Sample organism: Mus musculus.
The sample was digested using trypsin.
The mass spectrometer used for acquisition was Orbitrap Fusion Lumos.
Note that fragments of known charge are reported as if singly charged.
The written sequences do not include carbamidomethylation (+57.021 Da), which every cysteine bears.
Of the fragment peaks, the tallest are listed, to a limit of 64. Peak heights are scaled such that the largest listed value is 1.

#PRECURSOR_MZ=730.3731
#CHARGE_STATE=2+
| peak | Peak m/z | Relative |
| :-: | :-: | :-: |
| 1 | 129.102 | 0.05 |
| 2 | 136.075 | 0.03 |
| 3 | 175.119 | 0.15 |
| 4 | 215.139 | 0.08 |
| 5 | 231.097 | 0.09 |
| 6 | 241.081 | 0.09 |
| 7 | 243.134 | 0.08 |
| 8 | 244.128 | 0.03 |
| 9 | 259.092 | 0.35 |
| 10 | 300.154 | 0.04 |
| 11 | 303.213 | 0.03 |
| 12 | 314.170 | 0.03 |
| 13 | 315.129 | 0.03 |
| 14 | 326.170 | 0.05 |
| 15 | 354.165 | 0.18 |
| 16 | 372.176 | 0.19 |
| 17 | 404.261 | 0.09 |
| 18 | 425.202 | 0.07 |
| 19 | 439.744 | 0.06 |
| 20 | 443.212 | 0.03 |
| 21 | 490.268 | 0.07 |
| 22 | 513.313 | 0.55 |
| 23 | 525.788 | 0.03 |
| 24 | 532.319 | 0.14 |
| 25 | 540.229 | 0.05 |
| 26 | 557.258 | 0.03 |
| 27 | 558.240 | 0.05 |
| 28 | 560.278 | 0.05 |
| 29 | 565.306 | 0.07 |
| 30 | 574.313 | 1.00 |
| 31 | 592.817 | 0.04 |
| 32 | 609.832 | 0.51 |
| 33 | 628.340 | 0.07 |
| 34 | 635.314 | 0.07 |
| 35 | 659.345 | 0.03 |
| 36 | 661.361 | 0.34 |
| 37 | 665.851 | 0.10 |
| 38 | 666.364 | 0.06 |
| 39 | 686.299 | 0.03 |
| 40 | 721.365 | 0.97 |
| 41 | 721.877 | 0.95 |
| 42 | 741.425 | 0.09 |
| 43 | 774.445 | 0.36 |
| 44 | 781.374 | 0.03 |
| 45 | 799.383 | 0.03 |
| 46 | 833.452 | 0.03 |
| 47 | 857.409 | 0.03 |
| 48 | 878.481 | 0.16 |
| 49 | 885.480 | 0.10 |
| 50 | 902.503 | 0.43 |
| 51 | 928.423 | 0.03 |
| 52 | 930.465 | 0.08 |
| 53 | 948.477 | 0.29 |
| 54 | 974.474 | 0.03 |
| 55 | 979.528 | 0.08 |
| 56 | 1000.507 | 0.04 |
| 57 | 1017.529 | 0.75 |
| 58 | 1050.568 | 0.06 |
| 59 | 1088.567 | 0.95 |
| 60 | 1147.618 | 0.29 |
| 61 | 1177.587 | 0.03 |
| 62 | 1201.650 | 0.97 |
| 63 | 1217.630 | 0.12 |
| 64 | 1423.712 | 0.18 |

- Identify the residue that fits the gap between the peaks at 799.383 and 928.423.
  Observed difference: 129.040. Matching residue: glutamate (E). Residue mass: 129.043.

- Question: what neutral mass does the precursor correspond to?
  1458.732 Da, calculated as (m/z − 1.00728) × 2.

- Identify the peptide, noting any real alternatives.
  EELADQLEQTKR [confident]

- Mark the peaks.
  parent-H2O++ at 721.37 | y10 at 1201.65 | y9 at 1088.57 | y8 at 1017.53 | y7 at 902.50 | y6 at 774.45 | b2 at 259.09 | y5 at 661.36 | b3 at 372.18 | b3-H2O at 354.17 | y1 at 175.12 | y4 at 532.32 | y7-NH3 at 885.48 | y11++ at 665.85 | a2 at 231.10 | y3 at 404.26 | b2-H2O at 241.08 | internal-EL-CO at 215.14 | internal-EL at 243.13 | b4-H2O at 425.20 | b5-H2O at 540.23 | b5 at 558.24 | y8-NH3 at 1000.51 | internal-LAD at 300.15 | y10-NH3++ at 592.82 | y2 at 303.21 | b6 at 686.30 | internal-ELA at 314.17 | b7 at 799.38 | internal-ADQ at 315.13 | b4 at 443.21 | b7-H2O at 781.37 | b8 at 928.42

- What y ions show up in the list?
  y1, y2, y3, y4, y5, y6, y7, y8, y9, y10 and y11.

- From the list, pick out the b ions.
  b2, b3, b4, b5, b6, b7 and b8.

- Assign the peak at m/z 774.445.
  m/z 774.445 = y6; the last 6 residues (LEQTKR), charge 1+.

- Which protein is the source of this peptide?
  Myosin-9 (Myh9, Q8VDD5), residues 1199 to 1210.